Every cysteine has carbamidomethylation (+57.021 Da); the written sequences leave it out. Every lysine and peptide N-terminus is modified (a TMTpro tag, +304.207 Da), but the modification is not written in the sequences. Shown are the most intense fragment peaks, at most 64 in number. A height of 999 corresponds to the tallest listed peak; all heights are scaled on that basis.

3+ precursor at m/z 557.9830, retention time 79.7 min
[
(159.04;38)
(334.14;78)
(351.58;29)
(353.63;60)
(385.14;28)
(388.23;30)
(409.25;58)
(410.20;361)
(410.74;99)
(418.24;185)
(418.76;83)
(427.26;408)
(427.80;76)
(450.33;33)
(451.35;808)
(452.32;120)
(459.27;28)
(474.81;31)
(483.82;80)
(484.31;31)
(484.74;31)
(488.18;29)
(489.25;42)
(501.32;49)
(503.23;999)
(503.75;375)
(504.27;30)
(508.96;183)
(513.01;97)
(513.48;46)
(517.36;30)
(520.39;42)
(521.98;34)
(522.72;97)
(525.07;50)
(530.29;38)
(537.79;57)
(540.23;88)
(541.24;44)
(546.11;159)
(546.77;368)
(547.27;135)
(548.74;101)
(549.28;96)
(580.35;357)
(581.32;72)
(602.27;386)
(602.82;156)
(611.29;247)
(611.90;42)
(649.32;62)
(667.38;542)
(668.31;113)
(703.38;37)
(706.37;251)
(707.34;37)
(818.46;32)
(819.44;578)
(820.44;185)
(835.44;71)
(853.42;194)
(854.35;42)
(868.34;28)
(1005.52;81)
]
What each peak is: 451.35 y1 +K, 580.35 y2 +E, 667.38 y3 +S, 853.42 y4 +W, 427.26 y4++, 483.82 y5++ +L, 520.39 b2 +SQ, 706.37 b3 +W, 819.44 b4 +L, 410.20 b4++, 1005.52 b5 +W, 503.23 b5++, 546.77 b6++ +S, 611.29 b7++ +E, 649.32 y3-H2O, 835.44 y4-H2O, 418.24 y4-H2O++, 474.81 y5-H2O++, 537.79 b6-H2O++, 602.27 b7-H2O++, 159.04 W immonium, 452.32 y1 iso1, 581.32 y2 iso1, 668.31 y3 iso1, 707.34 b3 iso1, 820.44 b4 iso1, 854.35 y4 iso1
Possible identities: {"SQWLWSEK": 0.99}
Precursor error: -0.3 ppm; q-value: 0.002; Taxon: Streptomyces formicae; Neutral mass: 1670.927 Da; Order not fixed by the main ion series: S1-Q2

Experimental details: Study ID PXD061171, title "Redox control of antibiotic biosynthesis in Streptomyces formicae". The sample material stems from Streptomyces formicae. Experimental condition: material: whole-cell biomass; medium: SFM agar; time: 5 days growth. Digestion of the proteins employed trypsin. Recorded with CID fragmentation (instrument: Orbitrap Eclipse). Fragments were measured at unit resolution, so match them within 0.5 m/z.